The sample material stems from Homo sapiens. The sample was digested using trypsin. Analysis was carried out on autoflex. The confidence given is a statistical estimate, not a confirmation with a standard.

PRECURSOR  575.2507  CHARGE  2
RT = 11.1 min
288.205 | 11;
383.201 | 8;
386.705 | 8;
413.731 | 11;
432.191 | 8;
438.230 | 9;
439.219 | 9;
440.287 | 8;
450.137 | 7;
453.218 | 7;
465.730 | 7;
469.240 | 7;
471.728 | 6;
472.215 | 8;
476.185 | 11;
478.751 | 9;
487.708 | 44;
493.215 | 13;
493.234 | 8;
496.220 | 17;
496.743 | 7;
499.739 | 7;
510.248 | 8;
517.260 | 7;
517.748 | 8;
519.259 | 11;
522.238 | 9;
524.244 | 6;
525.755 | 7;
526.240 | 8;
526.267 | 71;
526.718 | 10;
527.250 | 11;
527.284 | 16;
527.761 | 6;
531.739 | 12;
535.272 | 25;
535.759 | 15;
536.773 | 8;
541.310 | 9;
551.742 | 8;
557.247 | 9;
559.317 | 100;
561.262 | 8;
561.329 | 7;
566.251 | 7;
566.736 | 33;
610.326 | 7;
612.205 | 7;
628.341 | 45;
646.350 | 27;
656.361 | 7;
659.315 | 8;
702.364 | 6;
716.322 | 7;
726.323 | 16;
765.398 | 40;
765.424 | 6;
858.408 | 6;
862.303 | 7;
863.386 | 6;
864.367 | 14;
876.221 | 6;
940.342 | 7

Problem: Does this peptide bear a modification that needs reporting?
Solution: Yes, the peptide is modified: phosphorylation on S5.

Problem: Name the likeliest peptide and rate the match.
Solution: {"SAQHS(ph)PSSLR": "very high"}

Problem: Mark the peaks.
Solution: y2 +LR = 288.21, y5 +PSS = 559.32, y6 +S(ph) = 726.32, y7 +H = 863.39, y7²⁺ = 432.19, y8²⁺ +Q = 496.22, y9²⁺ +A = 531.74, b8 = 862.30, y5-H2O = 541.31, y6-H3PO4 = 628.34, y7-H3PO4 = 765.40, y7-H3PO4²⁺ = 383.20, y8-NH3²⁺ = 487.71, b5-H3PO4 = 493.22, b9-H3PO4²⁺ = 439.22, precursor-H3PO4²⁺ = 526.27, precursor-H2O²⁺ = 566.25, precursor-NH3²⁺ = 566.74

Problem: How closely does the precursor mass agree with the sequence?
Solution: The computed m/z is 575.2561; the error is therefore -9.3 ppm.